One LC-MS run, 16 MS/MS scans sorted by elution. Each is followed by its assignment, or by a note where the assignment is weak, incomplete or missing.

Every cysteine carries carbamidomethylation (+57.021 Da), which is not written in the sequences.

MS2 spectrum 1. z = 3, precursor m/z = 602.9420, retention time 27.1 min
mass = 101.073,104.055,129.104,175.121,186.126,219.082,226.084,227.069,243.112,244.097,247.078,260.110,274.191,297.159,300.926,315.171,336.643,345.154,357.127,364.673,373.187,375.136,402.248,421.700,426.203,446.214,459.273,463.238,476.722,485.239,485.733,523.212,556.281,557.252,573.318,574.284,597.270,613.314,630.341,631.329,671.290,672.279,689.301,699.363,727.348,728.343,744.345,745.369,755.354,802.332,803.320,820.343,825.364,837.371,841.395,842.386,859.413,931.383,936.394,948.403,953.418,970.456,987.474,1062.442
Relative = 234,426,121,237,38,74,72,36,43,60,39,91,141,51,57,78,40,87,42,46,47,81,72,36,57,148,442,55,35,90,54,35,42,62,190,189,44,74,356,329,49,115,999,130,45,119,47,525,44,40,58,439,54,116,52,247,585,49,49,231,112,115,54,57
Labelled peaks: y1 175.121 | y2 274.191 | y3 402.248 | y4 459.273 | y5 573.318 | y6 630.341 | y7 745.369 | y7²⁺ 373.187 | y8 859.413 | y9 987.474 | b2 186.126 | b3 315.171 | b4 446.214 | b6 689.301 | b6²⁺ 345.154 | b7 820.343 | b8 948.403 | b9 1062.442 | y6-NH3 613.314 | y7-NH3 728.343 | y7-NH3²⁺ 364.673 | y8-NH3 842.386 | y8-NH3²⁺ 421.700 | b3-H2O 297.159 | b5-NH3 557.252 | b6-H2O 671.290 | b6-NH3 672.279 | b6-NH3²⁺ 336.643 | b7-H2O 802.332 | b7-NH3 803.320 | b8-NH3 931.383 | b9-NH3²⁺ 523.212 | precursor-NH3³⁺ 597.270 | int. DM-CO 219.082 | int. QN 243.112 | int. QD 244.097 | int. DM 247.078 | int. MQ 260.110 | int. MQD 375.136 | immonium Q 101.073 | immonium M 104.055
Top candidate: KGEMQDMQNN[+0.9840]GNGQVR (confidence 98%)
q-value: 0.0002; Observed mass: 1805.804 Da; Stretches of unproven order: K1-G2, Q5-D6

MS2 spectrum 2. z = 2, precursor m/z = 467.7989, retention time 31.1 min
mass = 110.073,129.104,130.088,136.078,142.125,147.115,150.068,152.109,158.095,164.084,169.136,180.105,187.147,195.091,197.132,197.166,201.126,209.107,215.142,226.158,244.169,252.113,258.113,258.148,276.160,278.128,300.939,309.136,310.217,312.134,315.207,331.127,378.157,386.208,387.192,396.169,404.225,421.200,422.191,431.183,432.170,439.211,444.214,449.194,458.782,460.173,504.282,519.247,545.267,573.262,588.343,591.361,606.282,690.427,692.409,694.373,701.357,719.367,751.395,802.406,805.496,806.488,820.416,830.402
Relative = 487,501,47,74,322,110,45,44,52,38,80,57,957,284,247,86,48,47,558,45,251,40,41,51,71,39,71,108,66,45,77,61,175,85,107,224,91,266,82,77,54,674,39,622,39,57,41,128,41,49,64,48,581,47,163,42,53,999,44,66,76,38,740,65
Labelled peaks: y1 147.115 | y2 244.169 | y3 315.207 | y5 591.361 | y6 692.409 | y7 805.496 | b6 690.427 | y1-H2O 129.104 | y1-NH3 130.088 | y2-H2O 226.158 | precursor-NH3²⁺ 458.782 | immonium Y 136.078
Top candidate: KITYIAPK via the M+1 peak (confidence 90%)
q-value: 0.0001; Organism: Carnobacterium maltaromaticum; Observed mass: 933.583 Da (M+1 peak); Stretches of unproven order: Y4-I5

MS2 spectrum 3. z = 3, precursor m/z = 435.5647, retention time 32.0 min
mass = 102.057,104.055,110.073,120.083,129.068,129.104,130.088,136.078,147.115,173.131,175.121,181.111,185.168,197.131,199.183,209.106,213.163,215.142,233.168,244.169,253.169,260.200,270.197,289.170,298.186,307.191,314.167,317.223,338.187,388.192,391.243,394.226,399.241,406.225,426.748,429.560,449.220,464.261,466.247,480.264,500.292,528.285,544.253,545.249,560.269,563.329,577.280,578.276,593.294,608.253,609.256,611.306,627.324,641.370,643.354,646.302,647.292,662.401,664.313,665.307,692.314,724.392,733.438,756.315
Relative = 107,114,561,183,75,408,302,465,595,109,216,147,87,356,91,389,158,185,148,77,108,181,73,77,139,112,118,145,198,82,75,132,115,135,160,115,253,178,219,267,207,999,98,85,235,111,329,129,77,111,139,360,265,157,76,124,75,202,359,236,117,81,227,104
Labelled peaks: y1 175.121 | y2 338.187 | y3 466.247 | y4 577.280 | y5 664.313 | b2 270.197 | b3 399.241 | b4 528.285 | b5 641.370 | y3-NH3 449.220 | y5-H2O 646.302 | y5-NH3 647.292 | b2-NH3 253.169 | a4 500.292 | precursor-H2O³⁺ 429.560 | immonium E 102.057 | immonium Y 136.078
Top candidate: LREEISE[-18.0106]QYR (confidence 70%) / LREEIS[-18.0106]EQYR (confidence 20%)
Observed mass: 1303.672 Da

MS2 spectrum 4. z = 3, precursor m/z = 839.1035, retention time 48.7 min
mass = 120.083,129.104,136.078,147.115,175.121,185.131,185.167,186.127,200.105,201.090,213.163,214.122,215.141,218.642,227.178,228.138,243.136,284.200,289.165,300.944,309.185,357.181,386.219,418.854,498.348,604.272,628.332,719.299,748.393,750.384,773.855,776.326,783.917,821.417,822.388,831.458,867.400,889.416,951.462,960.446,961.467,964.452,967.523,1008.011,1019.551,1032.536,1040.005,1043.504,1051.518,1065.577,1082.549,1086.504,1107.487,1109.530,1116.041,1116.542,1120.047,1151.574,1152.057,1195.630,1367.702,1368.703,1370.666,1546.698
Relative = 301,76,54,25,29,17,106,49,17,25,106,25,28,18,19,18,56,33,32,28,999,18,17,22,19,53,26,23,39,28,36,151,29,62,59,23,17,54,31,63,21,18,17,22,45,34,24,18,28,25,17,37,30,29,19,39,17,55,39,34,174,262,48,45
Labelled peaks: y1 175.121 | y5 604.272 | y6 719.299 | y7 776.326 | y8 889.416 | y9 960.446 | y10 1107.487 | y14 1546.698 | y14²⁺ 773.855 | y17²⁺ 951.462 | y18²⁺ 1008.011 | y19²⁺ 1051.518 | y20²⁺ 1116.041 | y21²⁺ 1151.574 | b2 213.163 | b3 284.200 | a2 185.167 | int. AIGD 357.181 | y20²⁺ isotope 1116.542
Top candidate: VLAESLNLKPENVM[+15.9949]AIGDAENDR via the M+1 peak (confidence 99%)
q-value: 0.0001; Organism: Carnobacterium maltaromaticum; Observed mass: 2514.289 Da (M+1 peak); Stretches of unproven order: V1-L2, N7-K9, P10-V13, A19-D22

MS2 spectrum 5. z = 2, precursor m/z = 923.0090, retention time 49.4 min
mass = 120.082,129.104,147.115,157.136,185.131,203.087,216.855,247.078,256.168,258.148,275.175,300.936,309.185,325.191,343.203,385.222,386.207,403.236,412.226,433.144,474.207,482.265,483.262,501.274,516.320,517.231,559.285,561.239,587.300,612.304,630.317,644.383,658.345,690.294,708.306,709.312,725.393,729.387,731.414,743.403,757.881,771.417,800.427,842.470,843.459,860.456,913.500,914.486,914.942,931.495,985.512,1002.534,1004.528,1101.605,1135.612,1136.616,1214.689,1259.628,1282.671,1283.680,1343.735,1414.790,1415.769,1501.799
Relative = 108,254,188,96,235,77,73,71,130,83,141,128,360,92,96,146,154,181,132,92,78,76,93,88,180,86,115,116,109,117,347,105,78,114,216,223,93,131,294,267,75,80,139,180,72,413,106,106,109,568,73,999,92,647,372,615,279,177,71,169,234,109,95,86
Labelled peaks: y1 147.115 | y2 275.175 | y3 403.236 | y4 516.320 | y5 644.383 | y6 731.414 | y7 860.456 | y8 931.495 | y9 1002.534 | y10 1101.605 | y11 1214.689 | y12 1343.735 | y14 1501.799 | b2 185.131 | b3 256.168 | b4 343.203 | b6 501.274 | b7 630.317 | b8 743.403 | b9 842.470 | y1-H2O 129.104 | y2-NH3 258.148 | y3-H2O 385.222 | y3-NH3 386.207 | y9-NH3 985.512 | b4-H2O 325.191 | b5-H2O 412.226 | b6-H2O 483.262 | b7-H2O 612.304 | b8-H2O 725.393 | a2 157.136
Top candidate: LAASSAELVAAESQLQQK via the M+1 peak (confidence 99%)
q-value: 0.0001; Organism: Carnobacterium maltaromaticum; Observed mass: 1844.003 Da (M+1 peak); Stretches of unproven order: L1-A2, S5-A6

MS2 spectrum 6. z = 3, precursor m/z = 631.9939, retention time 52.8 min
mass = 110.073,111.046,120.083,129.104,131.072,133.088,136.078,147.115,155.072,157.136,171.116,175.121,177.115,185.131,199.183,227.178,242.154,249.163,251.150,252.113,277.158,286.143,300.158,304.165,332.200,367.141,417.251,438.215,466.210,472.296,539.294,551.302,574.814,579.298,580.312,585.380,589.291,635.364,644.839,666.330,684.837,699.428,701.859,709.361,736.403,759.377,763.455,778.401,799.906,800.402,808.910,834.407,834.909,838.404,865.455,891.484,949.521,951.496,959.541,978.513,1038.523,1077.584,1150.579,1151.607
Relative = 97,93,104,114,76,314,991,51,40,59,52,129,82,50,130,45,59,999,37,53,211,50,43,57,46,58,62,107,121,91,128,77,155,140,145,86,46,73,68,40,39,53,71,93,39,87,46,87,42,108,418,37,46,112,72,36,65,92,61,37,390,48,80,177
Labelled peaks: y1 175.121 | y2 304.165 | y3 417.251 | y4 580.312 | y5 709.361 | y6 838.404 | y7 951.496 | y8 1038.523 | y9 1151.607 | y10²⁺ 644.839 | y11²⁺ 701.859 | y12²⁺ 759.377 | y13²⁺ 808.910 | y14²⁺ 865.455 | b2 277.158 | y13-H2O²⁺ 799.906 | y13-NH3²⁺ 800.402 | a2 249.163 | int. NH 252.113 | int. DNH 367.141 | int. VDNH 466.210 | immonium H 110.073 | immonium Y 136.078
Top candidate: YIVDNHLSLEEYIER via the M+1 peak (confidence 99%)
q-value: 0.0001; Organism: Carnobacterium maltaromaticum; Observed mass: 1892.960 Da (M+1 peak); Stretches of unproven order: none

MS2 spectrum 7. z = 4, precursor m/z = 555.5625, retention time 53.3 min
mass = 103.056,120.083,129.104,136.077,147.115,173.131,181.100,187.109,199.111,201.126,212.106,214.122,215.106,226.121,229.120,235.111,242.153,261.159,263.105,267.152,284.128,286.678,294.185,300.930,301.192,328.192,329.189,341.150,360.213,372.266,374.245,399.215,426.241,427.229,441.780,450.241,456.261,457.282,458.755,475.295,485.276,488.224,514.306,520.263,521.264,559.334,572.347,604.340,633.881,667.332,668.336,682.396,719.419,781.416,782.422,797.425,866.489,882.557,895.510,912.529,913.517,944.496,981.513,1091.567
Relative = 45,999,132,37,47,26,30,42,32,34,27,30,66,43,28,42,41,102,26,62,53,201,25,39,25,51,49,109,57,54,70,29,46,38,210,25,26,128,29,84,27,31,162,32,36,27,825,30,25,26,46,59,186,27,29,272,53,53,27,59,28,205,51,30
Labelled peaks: no assignments
Top candidate: no reliable match
Observed mass: 2218.221 Da

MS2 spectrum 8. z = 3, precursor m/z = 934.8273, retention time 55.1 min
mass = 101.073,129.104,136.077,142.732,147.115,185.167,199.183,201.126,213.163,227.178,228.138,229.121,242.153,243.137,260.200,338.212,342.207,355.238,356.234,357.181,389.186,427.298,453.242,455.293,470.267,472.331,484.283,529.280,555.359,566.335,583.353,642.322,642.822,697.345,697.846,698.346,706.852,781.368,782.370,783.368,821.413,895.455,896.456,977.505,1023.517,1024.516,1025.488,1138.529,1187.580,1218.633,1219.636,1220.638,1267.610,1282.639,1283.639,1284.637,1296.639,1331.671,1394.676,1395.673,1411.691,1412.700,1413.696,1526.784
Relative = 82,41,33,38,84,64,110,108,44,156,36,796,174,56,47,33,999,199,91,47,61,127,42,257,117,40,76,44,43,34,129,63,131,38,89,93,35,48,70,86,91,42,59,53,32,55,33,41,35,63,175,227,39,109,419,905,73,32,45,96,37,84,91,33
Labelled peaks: y1 147.115 | y7 821.413 | y9 977.505 | y11 1219.636 | y1-H2O 129.104 | immonium Q 101.073 | y11 isotope 1220.638
Top candidate: VNIKPATDANSQTLEEIGVPISDFDK via the M+1 peak (confidence 55%) / another sequence or form (confidence 45%)
Observed mass: 2801.460 Da (M+1 peak)

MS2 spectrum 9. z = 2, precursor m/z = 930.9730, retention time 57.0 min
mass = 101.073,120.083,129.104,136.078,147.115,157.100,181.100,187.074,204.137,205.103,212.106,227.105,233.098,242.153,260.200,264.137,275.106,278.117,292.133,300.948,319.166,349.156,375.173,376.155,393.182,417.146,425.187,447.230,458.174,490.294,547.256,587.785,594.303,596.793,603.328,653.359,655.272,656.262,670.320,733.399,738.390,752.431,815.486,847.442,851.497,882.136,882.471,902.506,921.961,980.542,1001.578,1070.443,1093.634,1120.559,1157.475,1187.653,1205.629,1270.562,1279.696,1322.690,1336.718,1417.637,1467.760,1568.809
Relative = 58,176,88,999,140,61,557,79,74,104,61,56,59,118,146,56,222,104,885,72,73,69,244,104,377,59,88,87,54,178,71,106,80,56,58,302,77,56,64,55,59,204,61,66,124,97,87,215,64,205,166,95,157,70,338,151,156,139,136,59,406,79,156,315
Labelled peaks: y1 147.115 | y2 260.200 | y4 490.294 | y5 653.359 | y6 752.431 | y7 851.497 | y8 980.542 | y9 1093.634 | y11 1279.696 | y12 1336.718 | y13 1467.760 | y14 1568.809 | b2 292.133 | b3 393.182 | y1-H2O 129.104 | y10-NH3²⁺ 603.328 | b2-NH3 275.106 | b3-H2O 375.173 | b3-NH3 376.155 | a2 264.137 | precursor-NH3²⁺ 921.961 | int. GE 187.074 | int. TM-CO 205.103 | int. TM 233.098 | immonium Q 101.073 | immonium Y 136.078
Top candidate: YQTMGGEIEVVYTEIK via the M+1 peak (confidence 99%)
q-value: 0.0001; Organism: Carnobacterium maltaromaticum; Observed mass: 1859.931 Da (M+1 peak); Stretches of unproven order: Y1-Q2, G6-E7, T13-E14

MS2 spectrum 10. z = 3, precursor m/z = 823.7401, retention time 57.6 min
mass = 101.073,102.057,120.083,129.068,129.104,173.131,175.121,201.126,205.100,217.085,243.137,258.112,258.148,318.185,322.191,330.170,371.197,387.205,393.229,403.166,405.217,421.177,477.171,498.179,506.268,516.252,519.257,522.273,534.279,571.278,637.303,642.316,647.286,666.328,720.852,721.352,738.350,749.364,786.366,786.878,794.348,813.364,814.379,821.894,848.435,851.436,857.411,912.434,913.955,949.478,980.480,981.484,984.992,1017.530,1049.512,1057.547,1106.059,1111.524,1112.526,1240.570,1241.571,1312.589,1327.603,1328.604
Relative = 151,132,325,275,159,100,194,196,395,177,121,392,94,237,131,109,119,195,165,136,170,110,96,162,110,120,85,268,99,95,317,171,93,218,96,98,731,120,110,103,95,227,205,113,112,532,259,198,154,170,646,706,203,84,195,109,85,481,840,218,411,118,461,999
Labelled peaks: y1 175.121 | y4 519.257 | y5 666.328 | y6 813.364 | y7 912.434 | y11 1312.589 | y12²⁺ 720.852 | y13²⁺ 786.366 | y14²⁺ 821.894 | y15²⁺ 857.411 | y16²⁺ 913.955 | y17²⁺ 949.478 | y18²⁺ 984.992 | y19²⁺ 1049.512 | y20²⁺ 1106.059 | b2 129.068 | b3 258.112 | b4 371.197 | b6 571.278 | b7 642.316 | y6-CH4SO 749.364 | y7-CH4SO 848.435 | a2 101.073 | immonium E 102.057 | immonium F 120.083 | y12²⁺ isotope 721.352
Top candidate: GAELEAAIAAMKDGEVVM[+15.9949]FENTR via the M+1 peak (confidence 98%)
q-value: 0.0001; Organism: Carnobacterium maltaromaticum; Observed mass: 2468.198 Da (M+1 peak); Stretches of unproven order: G1-A2, D13-V16, E20-T22

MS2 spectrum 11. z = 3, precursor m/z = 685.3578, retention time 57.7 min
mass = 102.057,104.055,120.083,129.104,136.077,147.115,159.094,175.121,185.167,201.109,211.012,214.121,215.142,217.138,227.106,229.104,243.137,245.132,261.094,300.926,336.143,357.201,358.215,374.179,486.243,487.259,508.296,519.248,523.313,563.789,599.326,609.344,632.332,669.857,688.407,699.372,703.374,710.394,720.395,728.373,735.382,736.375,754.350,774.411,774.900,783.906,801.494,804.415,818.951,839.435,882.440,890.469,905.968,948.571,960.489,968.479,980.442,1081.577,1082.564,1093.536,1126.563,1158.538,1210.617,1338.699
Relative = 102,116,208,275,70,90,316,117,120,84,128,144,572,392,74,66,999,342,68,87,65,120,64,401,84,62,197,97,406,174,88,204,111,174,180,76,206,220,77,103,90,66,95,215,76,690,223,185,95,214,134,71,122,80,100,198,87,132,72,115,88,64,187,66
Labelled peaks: y1 175.121 | y4 508.296 | y5 609.344 | y6 710.394 | y7 839.435 | y8 968.479 | y9 1081.577 | y10 1210.617 | y11 1338.699 | y11²⁺ 669.857 | y12²⁺ 735.382 | y13²⁺ 783.906 | y15²⁺ 905.968 | b2 243.137 | b3 374.179 | b4 487.259 | y13-H2O²⁺ 774.900 | a2 215.142 | int. PM-CO 201.109 | int. PM 229.104 | int. EM 261.094 | int. PMK 357.201 | int. PMKE 486.243 | int. PMKEL 599.326 | int. PMKELE 728.373 | immonium E 102.057 | immonium M 104.055 | immonium Y 136.077
Top candidate: IEMLPMKELEETTGYIR via the M+1 peak (confidence 99%)
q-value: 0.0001; Organism: Carnobacterium maltaromaticum; Observed mass: 2053.052 Da (M+1 peak); Stretches of unproven order: I1-E2, G14-I16

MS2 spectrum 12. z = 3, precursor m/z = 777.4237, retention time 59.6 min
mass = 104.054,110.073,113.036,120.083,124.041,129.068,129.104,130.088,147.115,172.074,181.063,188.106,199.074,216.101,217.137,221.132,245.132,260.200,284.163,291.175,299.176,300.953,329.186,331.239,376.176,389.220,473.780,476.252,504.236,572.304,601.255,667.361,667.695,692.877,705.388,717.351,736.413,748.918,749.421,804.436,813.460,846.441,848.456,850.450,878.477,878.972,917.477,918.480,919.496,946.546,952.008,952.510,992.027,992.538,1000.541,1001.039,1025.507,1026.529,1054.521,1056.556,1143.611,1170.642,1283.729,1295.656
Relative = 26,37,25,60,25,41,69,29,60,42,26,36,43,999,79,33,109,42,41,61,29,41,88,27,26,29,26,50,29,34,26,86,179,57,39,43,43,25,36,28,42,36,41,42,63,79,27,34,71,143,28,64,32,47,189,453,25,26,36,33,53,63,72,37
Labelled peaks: y1 147.115 | y4 389.220 | y5 476.252 | y7 736.413 | y9 946.546 | y9²⁺ 473.780 | y11 1170.642 | y12 1283.729 | y14²⁺ 748.918 | y16²⁺ 878.477 | y17²⁺ 952.008 | y18²⁺ 1000.541 | y18³⁺ 667.361 | b2 216.101 | b3 329.186 | y1-H2O 129.104 | y1-NH3 130.088 | y6-NH3 572.304 | y15-NH3²⁺ 804.436 | y18-NH3²⁺ 992.027 | b2-NH3 199.074 | b16-NH3²⁺ 918.480 | a2 188.106 | int. GN 172.074 | int. PF-CO 217.137 | int. PF 245.132 | int. PFM 376.176 | int. PFMQ 504.236 | int. PFMQNV 717.351 | immonium M 104.054 | immonium H 110.073 | immonium F 120.083 | y18³⁺ isotope 667.695 | y14²⁺ isotope 749.421 | y16²⁺ isotope 878.972 | y17²⁺ isotope 952.510 | y18²⁺ isotope 1001.039
Top candidate: TNIPFMQNVISHPIFLSGNAK via the M+2 peak (confidence 95%)
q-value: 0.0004; Observed mass: 2329.249 Da (M+2 peak); Stretches of unproven order: T1-N2, M6-Q7, N8-V9, S11-H12, P13-I14, F15-L16, G18-A20

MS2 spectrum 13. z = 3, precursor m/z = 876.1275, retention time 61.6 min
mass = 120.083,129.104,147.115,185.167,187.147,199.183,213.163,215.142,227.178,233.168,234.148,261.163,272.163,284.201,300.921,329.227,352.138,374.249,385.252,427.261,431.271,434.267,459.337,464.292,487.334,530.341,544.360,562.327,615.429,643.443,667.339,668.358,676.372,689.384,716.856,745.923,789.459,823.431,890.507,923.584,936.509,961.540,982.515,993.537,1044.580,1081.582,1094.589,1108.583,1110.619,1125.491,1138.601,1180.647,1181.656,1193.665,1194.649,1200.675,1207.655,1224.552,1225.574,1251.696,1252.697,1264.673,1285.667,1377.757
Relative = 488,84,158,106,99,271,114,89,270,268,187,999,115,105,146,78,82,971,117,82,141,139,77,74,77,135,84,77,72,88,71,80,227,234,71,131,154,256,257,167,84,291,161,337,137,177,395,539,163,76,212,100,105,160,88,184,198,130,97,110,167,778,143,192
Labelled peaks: y1 147.115 | y4 464.292 | y7 823.431 | y8 936.509 | y9 993.537 | y10 1094.589 | y11 1193.665 | b2 213.163 | b4 431.271 | b9 982.515 | b10 1081.582 | b11 1138.601 | b12 1285.667 | b13²⁺ 716.856 | y1-H2O 129.104 | a2 185.167 | int. TGI 272.163 | int. GFM[+15.9949] 352.138 | immonium F 120.083
Top candidate: VLFAGHLDEVGFM[+15.9949]VTGITEEGFLK via the M+1 peak (confidence 99%)
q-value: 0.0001; Observed mass: 2625.361 Da (M+1 peak); Stretches of unproven order: V1-L2, F3-A4, G5-E9, T18-E20, G21-L23

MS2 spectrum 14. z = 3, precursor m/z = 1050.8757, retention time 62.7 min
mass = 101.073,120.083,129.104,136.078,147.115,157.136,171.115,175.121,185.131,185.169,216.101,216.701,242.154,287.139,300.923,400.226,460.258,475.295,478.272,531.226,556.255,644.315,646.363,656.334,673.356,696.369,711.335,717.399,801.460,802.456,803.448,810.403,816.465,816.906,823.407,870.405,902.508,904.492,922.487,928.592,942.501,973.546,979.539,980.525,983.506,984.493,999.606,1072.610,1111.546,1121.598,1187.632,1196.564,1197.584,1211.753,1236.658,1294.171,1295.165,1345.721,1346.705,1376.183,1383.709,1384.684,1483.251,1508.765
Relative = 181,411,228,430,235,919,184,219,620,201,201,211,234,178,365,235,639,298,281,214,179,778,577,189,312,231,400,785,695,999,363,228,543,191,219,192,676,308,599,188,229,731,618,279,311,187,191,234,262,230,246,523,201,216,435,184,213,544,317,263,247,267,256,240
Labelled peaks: y1 147.115 | y4 460.258 | y6 646.363 | y7 717.399 | y8 816.465 | y9 979.539 | y11 1121.598 | y12 1236.658 | y13 1383.709 | y27²⁺ 1483.251 | b2 185.131 | b6 644.315 | b8 870.405 | b9 983.506 | b10 1111.546 | y1-H2O 129.104 | y8-NH3²⁺ 400.226 | b5-NH3 556.255 | a2 157.136 | int. PEIQID 696.369 | immonium Q 101.073 | immonium F 120.083 | immonium Y 136.078
Top candidate: IAQEMAPEIQIDGELQFDAAYVASVGQQK via the M+1 peak (confidence 90%)
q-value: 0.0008; Organism: Carnobacterium maltaromaticum; Observed mass: 3149.605 Da (M+1 peak); Stretches of unproven order: I1-A2, Q3-A6, P7-E8, I11-Q16, S24-V25, G26-Q28

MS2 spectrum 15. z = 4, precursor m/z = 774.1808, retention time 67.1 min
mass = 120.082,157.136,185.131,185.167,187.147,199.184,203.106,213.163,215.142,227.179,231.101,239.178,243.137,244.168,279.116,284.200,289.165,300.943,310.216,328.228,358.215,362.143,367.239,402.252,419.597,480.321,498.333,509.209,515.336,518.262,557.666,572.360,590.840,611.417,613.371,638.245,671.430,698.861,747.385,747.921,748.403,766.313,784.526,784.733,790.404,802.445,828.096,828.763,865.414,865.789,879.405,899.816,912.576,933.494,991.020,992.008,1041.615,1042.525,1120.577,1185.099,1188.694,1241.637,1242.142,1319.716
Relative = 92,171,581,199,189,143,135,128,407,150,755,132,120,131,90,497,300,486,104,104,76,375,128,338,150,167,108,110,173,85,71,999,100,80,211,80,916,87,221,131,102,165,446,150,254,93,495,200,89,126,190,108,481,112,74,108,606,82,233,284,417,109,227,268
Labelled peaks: y2 244.168 | y3 358.215 | y6 613.371 | y11²⁺ 590.840 | y14²⁺ 747.921 | y17²⁺ 933.494 | y18²⁺ 991.020 | y21²⁺ 1120.577 | y21³⁺ 747.385 | y22²⁺ 1185.099 | y22³⁺ 790.404 | y23²⁺ 1241.637 | y23³⁺ 828.096 | y24³⁺ 865.789 | b2 185.131 | b3 284.200 | b5 498.333 | b6 611.417 | b5-H2O 480.321 | a2 157.136 | int. LTL-H2O 310.216 | int. LTL 328.228 | y23²⁺ isotope 1242.142
Top candidate: IAVLTLIEGTTDEEIAKDVAM[+15.9949]HIAAINPK via the M+1 peak (confidence 90%)
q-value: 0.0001; Organism: Carnobacterium maltaromaticum; Observed mass: 3092.694 Da (M+1 peak); Stretches of unproven order: I1-A2, L4-T5, G9-T11, E13-I15, A16-D18, V19-I23, A24-I26, P28-K29

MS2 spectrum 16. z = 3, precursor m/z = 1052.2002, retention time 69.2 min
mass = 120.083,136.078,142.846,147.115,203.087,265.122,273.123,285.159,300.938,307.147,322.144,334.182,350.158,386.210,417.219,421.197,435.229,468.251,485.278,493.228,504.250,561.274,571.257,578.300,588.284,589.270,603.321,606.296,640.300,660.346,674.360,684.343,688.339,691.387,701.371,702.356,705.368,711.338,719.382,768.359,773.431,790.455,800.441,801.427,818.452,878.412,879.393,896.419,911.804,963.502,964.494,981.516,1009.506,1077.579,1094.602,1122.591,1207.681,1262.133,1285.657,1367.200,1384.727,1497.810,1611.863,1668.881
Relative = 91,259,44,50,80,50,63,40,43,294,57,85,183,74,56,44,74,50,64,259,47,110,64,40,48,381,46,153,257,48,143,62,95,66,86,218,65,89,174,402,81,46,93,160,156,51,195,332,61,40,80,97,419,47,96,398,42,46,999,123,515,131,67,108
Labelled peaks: y1 147.115 | y23²⁺ 1262.133 | y25²⁺ 1367.200 | b2 203.087 | b3 350.158 | b4 421.197 | immonium F 120.083
Top candidate: MAFAPITQDAVTMGANAALNFLTEEDRQK via the M+1 peak (confidence 60%) / another sequence or form (confidence 40%)
Observed mass: 3153.579 Da (M+1 peak)

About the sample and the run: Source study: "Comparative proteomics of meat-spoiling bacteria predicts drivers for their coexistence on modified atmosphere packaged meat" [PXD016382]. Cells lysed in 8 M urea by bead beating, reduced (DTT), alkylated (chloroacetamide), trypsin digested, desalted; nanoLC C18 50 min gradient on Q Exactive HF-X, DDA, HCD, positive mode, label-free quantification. Recorded for this sample: material: bacterial cells; medium: meat simulation medium; time: exponential growth phase. Proteins were digested with trypsin. Which instrument and fragmentation? Q Exactive HF-X and HCD.